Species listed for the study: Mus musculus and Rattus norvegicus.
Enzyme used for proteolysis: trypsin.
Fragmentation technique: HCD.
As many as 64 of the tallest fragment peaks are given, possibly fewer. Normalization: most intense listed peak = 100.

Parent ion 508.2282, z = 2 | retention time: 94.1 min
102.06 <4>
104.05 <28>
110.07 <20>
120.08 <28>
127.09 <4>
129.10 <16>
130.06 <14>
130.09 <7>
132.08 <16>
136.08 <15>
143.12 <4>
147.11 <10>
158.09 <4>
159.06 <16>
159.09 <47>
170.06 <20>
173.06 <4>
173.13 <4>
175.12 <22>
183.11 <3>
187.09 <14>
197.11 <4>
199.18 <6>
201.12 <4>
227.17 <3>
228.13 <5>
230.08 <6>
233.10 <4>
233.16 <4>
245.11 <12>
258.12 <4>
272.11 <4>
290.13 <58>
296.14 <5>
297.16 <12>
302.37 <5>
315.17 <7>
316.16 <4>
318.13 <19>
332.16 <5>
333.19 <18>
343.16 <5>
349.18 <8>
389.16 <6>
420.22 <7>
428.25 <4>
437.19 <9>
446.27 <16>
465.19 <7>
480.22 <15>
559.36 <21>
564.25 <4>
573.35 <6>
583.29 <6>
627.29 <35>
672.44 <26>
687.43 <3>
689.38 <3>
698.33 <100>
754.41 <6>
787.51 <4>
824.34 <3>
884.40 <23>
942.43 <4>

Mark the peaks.
175.12 [y1]; 349.18 [y3]; 480.22 [y4]; 627.29 [y5]; 698.33 [y6]; 884.40 [y7]; 318.13 [b2]; 389.16 [b3]; 158.09 [y1-NH3]; 332.16 [y3-NH3]; 290.13 [a2]; 258.12 [internal WA]; 104.05 [M immonium]; 120.08 [F immonium]; 159.09 [W immonium]

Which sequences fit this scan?
MWAFMSSR, very strong, 99%

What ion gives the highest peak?
The peak at m/z 698.33 comes from y6, that is, the last 6 residues (AFMSSR), charge 1+.

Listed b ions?
b2 and b3.

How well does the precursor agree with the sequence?
The calculated m/z comes out at 508.2280, for an error of +0.3 ppm.

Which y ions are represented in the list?
y1, y3, y4, y5, y6 and y7.